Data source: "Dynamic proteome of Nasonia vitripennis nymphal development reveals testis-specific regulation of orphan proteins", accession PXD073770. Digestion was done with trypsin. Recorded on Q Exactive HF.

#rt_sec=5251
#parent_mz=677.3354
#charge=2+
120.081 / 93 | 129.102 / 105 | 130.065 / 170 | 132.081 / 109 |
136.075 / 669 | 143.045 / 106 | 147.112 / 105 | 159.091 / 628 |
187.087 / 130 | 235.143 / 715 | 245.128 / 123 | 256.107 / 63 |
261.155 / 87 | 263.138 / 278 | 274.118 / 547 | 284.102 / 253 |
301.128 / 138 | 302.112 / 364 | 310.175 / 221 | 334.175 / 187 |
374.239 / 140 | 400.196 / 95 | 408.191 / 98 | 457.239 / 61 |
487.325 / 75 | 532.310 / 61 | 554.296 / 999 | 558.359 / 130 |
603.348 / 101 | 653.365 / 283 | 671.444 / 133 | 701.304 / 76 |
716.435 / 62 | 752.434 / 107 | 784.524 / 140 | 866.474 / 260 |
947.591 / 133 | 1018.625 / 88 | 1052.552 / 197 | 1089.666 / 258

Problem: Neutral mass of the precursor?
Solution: From (m/z − 1.00728) × 2 we get 1352.656 Da.

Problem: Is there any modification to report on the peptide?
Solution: The answer is no.

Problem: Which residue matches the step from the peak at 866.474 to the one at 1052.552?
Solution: It works out to 186.078, which fits tryptophan (W) (residue mass 186.079).

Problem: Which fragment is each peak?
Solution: 120.08: immonium F | 129.10: y(1)-H2O | 136.08: immonium Y | 147.11: y(1) | 159.09: immonium W | 245.13: internal PF | 274.12: a(2) | 284.10: b(2)-H2O | 301.13: internal WN | 302.11: b(2) | 310.18: y(2) | 400.20: internal WNV | 408.19: internal PFY | 457.24: y(3) | 554.30: y(4) | 653.37: y(5) | 701.30: b(5) | 752.43: y(6) | 866.47: y(7) | 1052.55: y(8)

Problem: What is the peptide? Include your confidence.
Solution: DWWNVVPFYK (0.99)
Probably mixed in: YVAAYLLAILGGK [z=2] - 261.16: y(3) | 263.14: b(2) | 334.18: b(3) | 374.24: y(4) | 487.33: y(5) | 558.36: y(6) | 671.44: y(7) | 784.52: y(8) | 947.59: y(9) | 1018.63: y(10) | 1089.67: y(11)